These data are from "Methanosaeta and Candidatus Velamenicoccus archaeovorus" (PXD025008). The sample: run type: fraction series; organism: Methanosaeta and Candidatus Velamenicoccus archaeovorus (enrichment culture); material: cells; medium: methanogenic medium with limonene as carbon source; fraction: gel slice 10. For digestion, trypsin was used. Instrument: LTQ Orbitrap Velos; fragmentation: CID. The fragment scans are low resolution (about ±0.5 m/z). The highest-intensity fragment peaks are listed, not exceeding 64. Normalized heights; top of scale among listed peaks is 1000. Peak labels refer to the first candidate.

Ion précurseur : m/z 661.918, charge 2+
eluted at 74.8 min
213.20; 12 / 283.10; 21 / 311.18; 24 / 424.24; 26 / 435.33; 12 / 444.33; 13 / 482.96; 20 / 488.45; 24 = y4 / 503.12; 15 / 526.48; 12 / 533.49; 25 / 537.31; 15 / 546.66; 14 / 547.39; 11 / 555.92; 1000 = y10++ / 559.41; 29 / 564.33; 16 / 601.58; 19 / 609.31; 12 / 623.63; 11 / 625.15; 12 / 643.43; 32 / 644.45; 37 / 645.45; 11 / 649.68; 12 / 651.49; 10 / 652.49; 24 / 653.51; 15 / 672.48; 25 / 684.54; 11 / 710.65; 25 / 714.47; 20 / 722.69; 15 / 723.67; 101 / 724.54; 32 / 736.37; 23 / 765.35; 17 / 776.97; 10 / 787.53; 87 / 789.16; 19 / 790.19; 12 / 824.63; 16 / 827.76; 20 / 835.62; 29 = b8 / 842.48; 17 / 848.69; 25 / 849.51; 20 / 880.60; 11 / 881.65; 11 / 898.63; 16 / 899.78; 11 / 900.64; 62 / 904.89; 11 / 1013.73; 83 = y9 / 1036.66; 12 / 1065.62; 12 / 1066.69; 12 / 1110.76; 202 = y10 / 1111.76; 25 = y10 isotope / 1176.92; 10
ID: LVPDALLIDIIK, probability 99%
Elemental formula: C63H111N13O17; Matched intensity: 55%; Bonds covered: 3 of 11; Measured neutral mass: 1321.821 Da; Order taken from the database: L1-V2, D4-I8, D9-K12